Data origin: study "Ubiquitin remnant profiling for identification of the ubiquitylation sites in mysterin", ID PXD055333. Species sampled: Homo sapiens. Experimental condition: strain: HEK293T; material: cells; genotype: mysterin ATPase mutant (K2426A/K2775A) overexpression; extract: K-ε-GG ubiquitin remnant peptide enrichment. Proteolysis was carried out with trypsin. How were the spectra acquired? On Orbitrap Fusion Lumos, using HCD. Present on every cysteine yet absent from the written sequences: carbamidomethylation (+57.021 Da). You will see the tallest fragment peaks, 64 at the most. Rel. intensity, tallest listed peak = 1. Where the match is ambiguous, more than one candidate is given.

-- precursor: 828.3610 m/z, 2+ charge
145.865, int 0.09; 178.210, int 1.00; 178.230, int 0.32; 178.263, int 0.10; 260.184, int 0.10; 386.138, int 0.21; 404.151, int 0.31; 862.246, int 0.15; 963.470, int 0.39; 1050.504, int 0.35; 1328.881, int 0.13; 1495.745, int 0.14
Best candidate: (ac)-METMASPGK(gg)DNYR
P(correct): 90%
Molecular formula: C67H106N20O25S2 | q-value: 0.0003 | Order not shown by the fragments: M1-T3, M4-A5, P7-R13
Fragment ions: 386.138 (b(3)-H2O), 404.151 (b(3)), 963.470 (y(7)), 1050.504 (y(8))